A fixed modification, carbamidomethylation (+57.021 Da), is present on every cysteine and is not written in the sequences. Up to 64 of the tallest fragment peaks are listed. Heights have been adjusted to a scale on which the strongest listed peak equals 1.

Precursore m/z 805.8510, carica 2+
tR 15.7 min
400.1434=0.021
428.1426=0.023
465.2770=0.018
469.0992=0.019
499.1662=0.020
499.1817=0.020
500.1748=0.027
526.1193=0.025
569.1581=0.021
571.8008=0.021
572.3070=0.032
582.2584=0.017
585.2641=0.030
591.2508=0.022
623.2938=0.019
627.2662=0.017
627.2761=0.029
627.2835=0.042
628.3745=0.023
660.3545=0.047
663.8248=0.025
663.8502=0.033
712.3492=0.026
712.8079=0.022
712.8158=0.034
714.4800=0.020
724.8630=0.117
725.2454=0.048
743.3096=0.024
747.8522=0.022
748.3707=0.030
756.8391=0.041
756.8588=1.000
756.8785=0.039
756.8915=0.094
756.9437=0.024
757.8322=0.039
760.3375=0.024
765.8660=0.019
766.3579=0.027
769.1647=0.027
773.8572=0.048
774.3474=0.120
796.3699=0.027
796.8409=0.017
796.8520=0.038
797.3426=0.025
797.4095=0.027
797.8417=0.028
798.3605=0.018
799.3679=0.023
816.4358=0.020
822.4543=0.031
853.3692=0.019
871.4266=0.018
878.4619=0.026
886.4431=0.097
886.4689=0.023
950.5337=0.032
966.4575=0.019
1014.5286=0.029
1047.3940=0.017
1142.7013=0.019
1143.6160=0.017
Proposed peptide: ADS(ph)DGAKPEPVAM(ox)AR
Assignment confidence: high
Chemical formula: C62H104N19O27PS; Explained intensity: 51%; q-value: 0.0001; Protein: Hepatoma-derived growth factor-related protein 2 (HDGFL2, Q7Z4V5); Precursor neutral mass: 1609.687 Da; Residues whose order the peaks leave open: A1-D2, S3-D4, P8-E9, P10-R15
Ion assignments: 428.14 (b5-H3PO4) | 469.10 (b4) | 499.18 (b6-H3PO4) | 526.12 (b5) | 571.80 (y11²⁺) | 627.28 (b7-H3PO4) | 660.35 (y6) | 663.82 (y13-H3PO4²⁺) | 712.82 (y13²⁺) | 725.25 (b7) | 756.86 (p-H3PO4²⁺) | 796.84 (p-H2O²⁺) | 797.34 (p-NH3²⁺) | 797.84 (p-NH3²⁺ isotope) | 853.37 (b9-H3PO4) | 886.44 (y8) | 1014.53 (y9)

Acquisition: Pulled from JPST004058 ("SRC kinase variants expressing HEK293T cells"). Species sampled: Homo sapiens. The peptides come from proteins digested with trypsin.